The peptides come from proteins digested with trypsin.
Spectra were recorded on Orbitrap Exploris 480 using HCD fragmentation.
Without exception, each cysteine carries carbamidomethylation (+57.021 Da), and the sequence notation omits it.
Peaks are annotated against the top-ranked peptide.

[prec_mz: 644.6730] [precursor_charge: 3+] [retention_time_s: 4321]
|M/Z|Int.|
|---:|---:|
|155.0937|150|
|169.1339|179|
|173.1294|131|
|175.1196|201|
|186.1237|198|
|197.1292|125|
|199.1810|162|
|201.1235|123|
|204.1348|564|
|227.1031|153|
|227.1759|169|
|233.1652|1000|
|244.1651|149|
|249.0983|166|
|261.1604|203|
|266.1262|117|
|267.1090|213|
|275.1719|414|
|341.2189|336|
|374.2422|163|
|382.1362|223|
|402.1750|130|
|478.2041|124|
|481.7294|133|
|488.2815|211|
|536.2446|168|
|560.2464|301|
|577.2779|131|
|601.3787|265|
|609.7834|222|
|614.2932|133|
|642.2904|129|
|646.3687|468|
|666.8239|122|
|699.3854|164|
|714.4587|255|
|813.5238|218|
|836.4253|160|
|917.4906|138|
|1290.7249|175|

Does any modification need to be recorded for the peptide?
Modifications to report: none.

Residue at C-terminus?
K, that is, lysine.

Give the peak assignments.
[(204.1348, "y2 +GK"), (275.1719, "y3 +A"), (374.2422, "y4 +V"), (488.2815, "y5 +N"), (601.3787, "y6 +I"), (714.4587, "y7 +L"), (813.5238, "y8 +V"), (1290.7249, "y13"), (836.4253, "y16^2 +DEH"), (261.1604, "b2 +FL"), (642.2904, "b5 +DEH"), (560.2464, "b10^2"), (609.7834, "b11^2 +V"), (186.1237, "y2-H2O"), (233.1652, "a2"), (614.2932, "a5"), (199.1810, "internal LI-CO"), (227.1759, "internal LI"), (249.0983, "internal EH-H2O"), (267.1090, "internal EH"), (341.2189, "internal LIN"), (382.1362, "internal DEH"), (478.2041, "internal PGGHE"), (577.2779, "internal PGGHEV")]

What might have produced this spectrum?
FLDEHPGGHEVLINVAGK
Estimated probability: 99%
Lower-ranked matches: none close

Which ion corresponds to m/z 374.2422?
You are looking at y4 at m/z 374.2422, which corresponds to the last 4 residues (VAGK), charge 1+.

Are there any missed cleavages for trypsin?
None were missed.

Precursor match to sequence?
The error is +3.7 ppm relative to the theoretical m/z of 644.6706.